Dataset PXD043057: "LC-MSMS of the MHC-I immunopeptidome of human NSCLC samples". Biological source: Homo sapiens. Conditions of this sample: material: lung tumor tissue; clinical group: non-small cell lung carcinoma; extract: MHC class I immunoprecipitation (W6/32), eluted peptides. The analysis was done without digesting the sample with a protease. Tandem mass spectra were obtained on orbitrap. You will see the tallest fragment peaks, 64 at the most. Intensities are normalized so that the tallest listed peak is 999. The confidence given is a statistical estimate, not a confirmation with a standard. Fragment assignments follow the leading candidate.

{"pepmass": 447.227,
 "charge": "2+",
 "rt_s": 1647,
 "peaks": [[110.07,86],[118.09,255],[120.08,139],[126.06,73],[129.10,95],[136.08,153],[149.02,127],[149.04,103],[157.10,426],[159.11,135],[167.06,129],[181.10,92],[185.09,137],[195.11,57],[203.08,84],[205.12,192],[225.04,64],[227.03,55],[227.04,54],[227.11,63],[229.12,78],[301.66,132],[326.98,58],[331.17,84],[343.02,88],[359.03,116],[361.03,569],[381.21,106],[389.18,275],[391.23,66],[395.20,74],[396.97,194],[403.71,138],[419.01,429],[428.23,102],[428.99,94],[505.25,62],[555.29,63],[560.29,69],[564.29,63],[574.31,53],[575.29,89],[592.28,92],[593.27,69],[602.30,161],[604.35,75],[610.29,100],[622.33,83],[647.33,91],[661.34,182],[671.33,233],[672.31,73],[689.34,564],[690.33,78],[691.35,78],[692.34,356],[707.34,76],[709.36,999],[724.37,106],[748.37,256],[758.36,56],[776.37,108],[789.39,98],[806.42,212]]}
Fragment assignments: 118.09 -> y1 +V, 205.12 -> y2 +S, 622.33 -> y5 +RFN, 709.36 -> y6 +S, 806.42 -> y7 +P, 403.71 -> y7(2+), 185.09 -> b2 +SP, 428.23 -> b4 +SR, 575.29 -> b5 +F, 689.34 -> b6 +N, 776.37 -> b7 +S, 691.35 -> y6-H2O, 692.34 -> y6-NH3, 789.39 -> y7-NH3, 395.20 -> y7-NH3(2+), 671.33 -> b6-H2O, 672.31 -> b6-NH3, 758.36 -> b7-H2O, 157.10 -> a2, 661.34 -> a6, 748.37 -> a7, 505.25 -> int(SRFN), 602.30 -> int(PSRFN), 120.08 -> Imm-F
Rank 1: SPSRFNSV
Assignment confidence: 99%
Calculated mass: 892.4403 Da
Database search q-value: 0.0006
From protein: Telomere length regulation protein TEL2 homolog (TELO2, Q9Y4R8)
Neutral mass: 892.439 Da